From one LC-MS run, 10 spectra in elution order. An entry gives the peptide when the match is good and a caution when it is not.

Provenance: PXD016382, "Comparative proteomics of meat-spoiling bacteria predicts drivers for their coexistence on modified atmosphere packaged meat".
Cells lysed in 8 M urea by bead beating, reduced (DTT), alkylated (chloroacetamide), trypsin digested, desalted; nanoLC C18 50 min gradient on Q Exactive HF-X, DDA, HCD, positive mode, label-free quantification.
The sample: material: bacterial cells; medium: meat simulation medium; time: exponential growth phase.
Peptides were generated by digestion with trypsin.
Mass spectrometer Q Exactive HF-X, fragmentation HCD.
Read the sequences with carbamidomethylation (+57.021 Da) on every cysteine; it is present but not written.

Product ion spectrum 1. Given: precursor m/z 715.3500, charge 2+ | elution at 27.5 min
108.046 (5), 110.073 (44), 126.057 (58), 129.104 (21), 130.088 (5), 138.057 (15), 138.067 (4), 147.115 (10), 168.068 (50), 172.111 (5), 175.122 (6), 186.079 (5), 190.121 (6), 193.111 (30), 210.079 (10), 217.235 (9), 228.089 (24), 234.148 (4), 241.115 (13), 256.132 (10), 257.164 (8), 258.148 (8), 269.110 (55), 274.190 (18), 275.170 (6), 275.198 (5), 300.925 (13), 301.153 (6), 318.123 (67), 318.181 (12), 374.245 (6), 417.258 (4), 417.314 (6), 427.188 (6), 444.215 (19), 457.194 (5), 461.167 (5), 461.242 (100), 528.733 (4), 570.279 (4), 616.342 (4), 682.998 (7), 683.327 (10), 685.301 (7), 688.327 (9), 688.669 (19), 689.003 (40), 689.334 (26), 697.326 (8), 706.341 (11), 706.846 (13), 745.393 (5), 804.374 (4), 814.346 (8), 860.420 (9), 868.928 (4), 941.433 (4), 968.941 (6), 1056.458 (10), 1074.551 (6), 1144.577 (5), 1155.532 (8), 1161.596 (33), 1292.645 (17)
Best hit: HMSTIDENQVQK (firm)
Calculated mass: 1428.6667 Da; Precursor error: +13.1 ppm; Bond coverage: 10 of 11; Protein match: Translation initiation factor IF-2 (infB, A0AAW9JZQ6); Taxon: Carnobacterium maltaromaticum; Order taken from the database: N8-Q9
Annotation:
110.07 → imm H
129.10 → y1-H2O
130.09 → y1-NH3
147.12 → y1
241.12 → a2
257.16 → y2-H2O
258.15 → y2-NH3
269.11 → b2
275.17 → y2
374.25 → y3
457.19 → b4
528.73 → b9++
570.28 → b5
616.34 → y5
685.30 → b6
706.34 → precursor-H2O++
706.85 → precursor-NH3++
745.39 → y6
814.35 → b7
860.42 → y7
1056.46 → b9
1074.55 → y9
1144.58 → y10-NH3
1155.53 → b10
1161.60 → y10
1292.65 → y11

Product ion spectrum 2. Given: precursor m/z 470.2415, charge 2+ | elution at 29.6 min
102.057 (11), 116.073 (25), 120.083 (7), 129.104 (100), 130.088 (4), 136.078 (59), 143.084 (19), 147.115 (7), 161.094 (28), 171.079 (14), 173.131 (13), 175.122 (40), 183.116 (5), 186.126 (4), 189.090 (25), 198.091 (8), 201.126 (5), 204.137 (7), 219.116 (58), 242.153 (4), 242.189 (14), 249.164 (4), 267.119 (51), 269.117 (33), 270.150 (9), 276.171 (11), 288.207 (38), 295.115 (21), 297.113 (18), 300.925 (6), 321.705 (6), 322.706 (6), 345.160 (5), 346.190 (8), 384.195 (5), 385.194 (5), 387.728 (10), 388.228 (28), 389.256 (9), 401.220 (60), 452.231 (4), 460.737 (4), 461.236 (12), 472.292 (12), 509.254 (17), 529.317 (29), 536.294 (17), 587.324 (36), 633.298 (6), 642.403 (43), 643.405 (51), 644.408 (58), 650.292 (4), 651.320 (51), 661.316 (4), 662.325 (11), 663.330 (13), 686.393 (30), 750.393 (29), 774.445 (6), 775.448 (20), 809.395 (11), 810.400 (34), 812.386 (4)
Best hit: STVDM[+15.9949]ITR isolated at M+1 (firm)
Calculated mass: 937.4539 Da; Bond coverage: 6 of 7; Protein match: ATP synthase gamma chain (atpG, A0AAW9JUX2); Taxon: Carnobacterium maltaromaticum; Order taken from the database: S1-T2
Annotation:
161.09 → a2
171.08 → b2-H2O
175.12 → y1
189.09 → b2
270.15 → b3-H2O
276.17 → y2
389.26 → y3
460.74 → precursor-H2O++
461.24 → precursor-H2O++ M+1
472.29 → y4-CH4SO
536.29 → y4
587.32 → y5-CH4SO
651.32 → y5
686.39 → y6-CH4SO
750.39 → y6

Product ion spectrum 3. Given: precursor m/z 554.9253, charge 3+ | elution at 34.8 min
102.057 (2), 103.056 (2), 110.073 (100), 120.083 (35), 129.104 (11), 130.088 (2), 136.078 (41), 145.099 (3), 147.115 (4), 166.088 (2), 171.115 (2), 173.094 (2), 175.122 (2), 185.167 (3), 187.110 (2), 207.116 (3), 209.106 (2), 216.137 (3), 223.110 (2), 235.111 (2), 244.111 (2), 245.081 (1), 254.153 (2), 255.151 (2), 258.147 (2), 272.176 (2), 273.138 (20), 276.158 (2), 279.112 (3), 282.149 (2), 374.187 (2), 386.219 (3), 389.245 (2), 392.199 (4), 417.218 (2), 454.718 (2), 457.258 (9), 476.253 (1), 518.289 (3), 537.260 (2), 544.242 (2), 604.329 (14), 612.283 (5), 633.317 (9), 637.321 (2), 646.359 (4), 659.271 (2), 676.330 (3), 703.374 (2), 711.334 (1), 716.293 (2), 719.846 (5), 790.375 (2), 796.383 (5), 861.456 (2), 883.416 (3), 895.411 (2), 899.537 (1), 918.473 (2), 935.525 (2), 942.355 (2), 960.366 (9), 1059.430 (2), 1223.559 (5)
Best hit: EREEN[+0.9840]GEDVFANPR (firm)
Calculated mass: 1661.7281 Da; Precursor error: +15.6 ppm; Bond coverage: 9 of 13; Order taken from the database: E1-E4, E7-D8
Annotation:
102.06 → a1
120.08 → imm F
175.12 → y1
255.15 → y2-NH3
272.18 → y2
386.22 → y3
457.26 → y4
544.24 → b4
604.33 → y5
659.27 → b5
716.29 → b6
942.36 → b8-H2O
960.37 → b8
1059.43 → b9

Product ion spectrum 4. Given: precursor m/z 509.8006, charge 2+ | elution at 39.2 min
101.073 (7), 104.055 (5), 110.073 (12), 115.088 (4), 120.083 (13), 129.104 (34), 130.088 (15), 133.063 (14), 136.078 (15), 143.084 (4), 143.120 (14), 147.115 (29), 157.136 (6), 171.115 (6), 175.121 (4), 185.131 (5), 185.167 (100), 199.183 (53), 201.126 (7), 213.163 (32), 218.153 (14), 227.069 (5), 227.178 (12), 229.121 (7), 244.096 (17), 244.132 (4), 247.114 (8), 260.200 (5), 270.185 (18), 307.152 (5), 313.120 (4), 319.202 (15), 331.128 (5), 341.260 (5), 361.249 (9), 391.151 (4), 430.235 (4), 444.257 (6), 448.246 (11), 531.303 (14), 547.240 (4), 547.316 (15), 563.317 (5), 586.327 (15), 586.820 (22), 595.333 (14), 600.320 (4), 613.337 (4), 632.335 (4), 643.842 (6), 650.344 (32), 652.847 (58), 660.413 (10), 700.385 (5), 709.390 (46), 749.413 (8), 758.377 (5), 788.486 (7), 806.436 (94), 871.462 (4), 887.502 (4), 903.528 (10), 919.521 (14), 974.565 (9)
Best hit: VTDRNATLK isolated at M+1 (speculative); or VENWKTIK isolated at M+1 (speculative)
More than one peptide fits the precursor and some of the fragments.
Annotation, taking the likeliest candidate:
129.10 → y1-H2O
130.09 → y1-NH3
147.12 → y1
201.13 → b2
260.20 → y2
361.25 → y3

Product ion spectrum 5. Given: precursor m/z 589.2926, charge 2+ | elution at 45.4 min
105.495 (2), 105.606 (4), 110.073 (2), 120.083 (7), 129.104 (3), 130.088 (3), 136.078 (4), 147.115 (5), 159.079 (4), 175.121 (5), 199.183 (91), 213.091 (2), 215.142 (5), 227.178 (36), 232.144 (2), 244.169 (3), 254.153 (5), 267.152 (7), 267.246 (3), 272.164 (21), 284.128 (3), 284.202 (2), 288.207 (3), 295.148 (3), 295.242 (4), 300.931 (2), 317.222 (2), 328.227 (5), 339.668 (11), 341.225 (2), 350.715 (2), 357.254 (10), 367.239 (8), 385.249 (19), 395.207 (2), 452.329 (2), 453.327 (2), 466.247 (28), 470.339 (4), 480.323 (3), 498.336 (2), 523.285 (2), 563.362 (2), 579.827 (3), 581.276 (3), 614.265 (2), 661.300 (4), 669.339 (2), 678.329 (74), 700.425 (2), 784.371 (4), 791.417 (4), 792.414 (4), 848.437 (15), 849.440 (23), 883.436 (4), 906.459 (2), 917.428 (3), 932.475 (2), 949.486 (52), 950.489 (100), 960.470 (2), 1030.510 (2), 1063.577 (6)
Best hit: FFVDEHDLR (fair)
Annotation:
110.07 → imm H
120.08 → imm F
175.12 → y1
267.15 → a2
288.21 → y2
295.15 → b2
669.34 → y5
784.37 → y6
883.44 → y7
1030.51 → y8

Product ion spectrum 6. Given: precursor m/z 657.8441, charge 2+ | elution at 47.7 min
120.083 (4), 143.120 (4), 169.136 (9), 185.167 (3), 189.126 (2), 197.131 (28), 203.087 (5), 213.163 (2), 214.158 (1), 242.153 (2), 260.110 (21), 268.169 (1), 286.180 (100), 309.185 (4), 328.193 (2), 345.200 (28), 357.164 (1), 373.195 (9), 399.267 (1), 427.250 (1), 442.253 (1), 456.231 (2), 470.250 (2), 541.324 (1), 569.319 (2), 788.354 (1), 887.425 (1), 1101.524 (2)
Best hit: VLDVVAEYDYK isolated at M+1 (fair)
Annotation:
185.17 → a2
213.16 → b2
328.19 → b3
788.35 → y6
887.43 → y7
1101.52 → y9

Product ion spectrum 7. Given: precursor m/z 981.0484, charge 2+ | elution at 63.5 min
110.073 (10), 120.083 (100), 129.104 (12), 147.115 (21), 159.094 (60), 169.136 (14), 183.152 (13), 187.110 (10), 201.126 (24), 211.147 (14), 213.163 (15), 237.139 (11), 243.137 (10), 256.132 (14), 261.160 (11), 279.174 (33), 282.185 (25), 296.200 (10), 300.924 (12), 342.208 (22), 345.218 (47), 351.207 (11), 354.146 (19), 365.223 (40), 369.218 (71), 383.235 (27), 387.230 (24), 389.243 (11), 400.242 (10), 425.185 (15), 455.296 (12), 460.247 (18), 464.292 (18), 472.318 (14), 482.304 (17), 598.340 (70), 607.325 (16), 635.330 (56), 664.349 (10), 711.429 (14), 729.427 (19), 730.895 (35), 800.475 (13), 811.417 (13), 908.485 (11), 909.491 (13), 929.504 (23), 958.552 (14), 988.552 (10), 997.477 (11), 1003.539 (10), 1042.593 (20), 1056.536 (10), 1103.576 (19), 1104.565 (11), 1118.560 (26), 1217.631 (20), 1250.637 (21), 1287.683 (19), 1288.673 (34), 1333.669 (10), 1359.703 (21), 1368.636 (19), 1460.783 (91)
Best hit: ISVSLPLFDETNAALLEK isolated at M+1 (good)
Calculated mass: 1959.0565 Da; Bond coverage: 8 of 17; Protein match: Class C sortase (CNY62_04235, A0A1D2LLJ2); Taxon: Brochothrix thermosphacta; Order taken from the database: I1-S2, V3-S4, P6-L7, E10-L15, L16-E17
Annotation:
120.08 → imm F
129.10 → y1-H2O
147.12 → y1
201.13 → b2
282.19 → b3-H2O
369.22 → b4-H2O
387.23 → b4
389.24 → y3
482.30 → b5-H2O
730.90 → y13++
988.55 → y9
1103.58 → y10
1250.64 → y11
1460.78 → y13

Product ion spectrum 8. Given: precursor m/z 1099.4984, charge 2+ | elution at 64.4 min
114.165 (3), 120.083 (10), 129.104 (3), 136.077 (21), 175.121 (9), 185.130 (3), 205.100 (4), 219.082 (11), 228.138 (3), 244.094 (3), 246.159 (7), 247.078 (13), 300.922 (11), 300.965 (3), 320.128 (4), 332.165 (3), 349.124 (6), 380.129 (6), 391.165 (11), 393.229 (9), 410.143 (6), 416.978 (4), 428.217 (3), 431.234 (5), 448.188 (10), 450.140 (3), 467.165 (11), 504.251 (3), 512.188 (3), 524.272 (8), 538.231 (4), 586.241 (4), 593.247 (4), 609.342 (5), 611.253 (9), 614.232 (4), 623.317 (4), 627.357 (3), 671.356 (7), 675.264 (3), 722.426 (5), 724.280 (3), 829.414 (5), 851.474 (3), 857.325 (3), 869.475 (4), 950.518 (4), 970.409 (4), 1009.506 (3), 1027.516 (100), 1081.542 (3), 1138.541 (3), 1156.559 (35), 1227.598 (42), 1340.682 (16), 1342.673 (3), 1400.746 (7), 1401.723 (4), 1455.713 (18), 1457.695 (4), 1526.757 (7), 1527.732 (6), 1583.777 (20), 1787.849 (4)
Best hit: DMYGFGADLAEPTSAFMFAR isolated at M+1 (good)
Calculated mass: 2195.9656 Da; Bond coverage: 15 of 19; Protein match: Sugar ABC transporter substrate-binding protein (RAK27_03945, A0AAW9K2Y7); Taxon: Carnobacterium maltaromaticum; Order taken from the database: D1-M2, P12-T13, S14-F16
Annotation:
120.08 → imm F
136.08 → imm Y
175.12 → y1
185.13 → internal-LA
205.10 → internal-GF
219.08 → a2
244.09 → internal-GAD
246.16 → y2
247.08 → b2
391.17 → internal-FGAD
393.23 → y3
410.14 → b3
467.17 → b4
504.25 → internal-PTSAF
524.27 → y4
586.24 → a5
614.23 → b5
724.28 → b7-H2O
829.41 → y7
857.33 → b8
970.41 → b9
1009.51 → y9-H2O
1027.52 → y9
1138.54 → y10-H2O
1156.56 → y10
1227.60 → y11
1340.68 → y12
1455.71 → y13
1526.76 → y14
1583.78 → y15
1787.85 → y17

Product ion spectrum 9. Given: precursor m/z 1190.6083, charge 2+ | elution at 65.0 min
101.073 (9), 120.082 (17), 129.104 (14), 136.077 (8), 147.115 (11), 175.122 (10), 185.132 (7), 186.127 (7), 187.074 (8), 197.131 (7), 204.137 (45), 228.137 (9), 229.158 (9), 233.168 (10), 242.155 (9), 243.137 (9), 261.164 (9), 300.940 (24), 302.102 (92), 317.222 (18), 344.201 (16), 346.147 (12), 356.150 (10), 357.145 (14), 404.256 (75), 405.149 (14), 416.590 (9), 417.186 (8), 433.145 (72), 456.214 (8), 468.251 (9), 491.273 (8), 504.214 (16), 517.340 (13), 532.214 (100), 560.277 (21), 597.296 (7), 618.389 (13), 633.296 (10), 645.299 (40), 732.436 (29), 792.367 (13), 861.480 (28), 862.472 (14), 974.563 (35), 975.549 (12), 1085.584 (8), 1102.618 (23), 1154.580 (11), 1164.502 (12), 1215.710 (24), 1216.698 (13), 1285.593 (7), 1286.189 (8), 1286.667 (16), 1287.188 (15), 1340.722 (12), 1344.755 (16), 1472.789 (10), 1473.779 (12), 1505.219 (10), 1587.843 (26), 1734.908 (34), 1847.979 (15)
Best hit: DADMVIFDQELQLENTISLGK isolated at M+1 (firm)
Calculated mass: 2378.1675 Da; Bond coverage: 18 of 20; Protein match: N-acetylglucosamine-6-phosphate deacetylase (nagA, A0AAW9JQN7); Taxon: Carnobacterium maltaromaticum; Order taken from the database: D1-A2, D8-Q9
Annotation:
101.07 → imm Q
120.08 → imm F
129.10 → y1-H2O
147.12 → y1
186.13 → y2-H2O
187.07 → b2
204.14 → y2
233.17 → internal-IF-CO
242.16 → internal-LQ
243.14 → internal-EL
261.16 → internal-IF
302.10 → b3
317.22 → y3
346.15 → internal-DMV
404.26 → y4
405.15 → a4
417.19 → internal-ADMV
433.15 → b4
491.27 → internal-MVIF
517.34 → y5
532.21 → b5
618.39 → y6
645.30 → b6
732.44 → y7
792.37 → b7
861.48 → y8
974.56 → y9
1102.62 → y10
1164.50 → b10
1215.71 → y11
1344.76 → y12
1587.84 → y14
1734.91 → y15

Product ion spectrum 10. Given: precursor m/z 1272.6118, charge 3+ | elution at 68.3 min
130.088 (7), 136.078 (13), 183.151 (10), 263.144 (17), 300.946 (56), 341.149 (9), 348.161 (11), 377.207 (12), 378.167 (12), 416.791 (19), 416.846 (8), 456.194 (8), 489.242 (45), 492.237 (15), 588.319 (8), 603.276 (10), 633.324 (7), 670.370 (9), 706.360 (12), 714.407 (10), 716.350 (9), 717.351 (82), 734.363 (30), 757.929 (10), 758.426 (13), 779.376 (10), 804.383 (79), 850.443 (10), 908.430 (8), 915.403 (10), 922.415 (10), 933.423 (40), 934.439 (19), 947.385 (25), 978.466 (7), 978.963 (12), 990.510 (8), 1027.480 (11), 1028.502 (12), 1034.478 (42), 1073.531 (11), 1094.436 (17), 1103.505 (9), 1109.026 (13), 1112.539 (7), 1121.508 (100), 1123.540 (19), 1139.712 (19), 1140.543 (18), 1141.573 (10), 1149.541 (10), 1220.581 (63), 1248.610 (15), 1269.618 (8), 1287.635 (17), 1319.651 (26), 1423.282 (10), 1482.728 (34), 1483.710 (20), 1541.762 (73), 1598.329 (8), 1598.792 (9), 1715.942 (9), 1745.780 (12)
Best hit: VVGSYGSEFTLFGGDDNPLYDVYVVSTESPQDTEK isolated at M+1 (good)
Calculated mass: 3813.7421 Da; Bond coverage: 14 of 34; Protein match: Cell division protein FtsX (ftsX, A0AAW9JT47); Taxon: Carnobacterium maltaromaticum; Order taken from the database: V1-E8, F9-T10, L11-F12, G13-N17, P18-V22, P30-Q31, T33-K35
Annotation:
130.09 → y1-NH3
136.08 → imm Y
263.14 → internal-VY
341.15 → internal-PQD
377.21 → y3
378.17 → internal-EFT
489.24 → internal-PLYD
492.24 → y4
603.28 → y5-NH3
717.35 → y6
779.38 → b8
804.38 → y7
908.43 → b9-H2O
915.40 → y8-H2O
933.42 → y8
978.47 → y17-NH3++
978.96 → y17-NH3++ M+1
1027.48 → b10
1034.48 → y9
1103.51 → y10-H2O
1121.51 → y10
1220.58 → y11
1269.62 → b12-H2O
1287.64 → b12
1319.65 → y12
1482.73 → y13
1745.78 → b17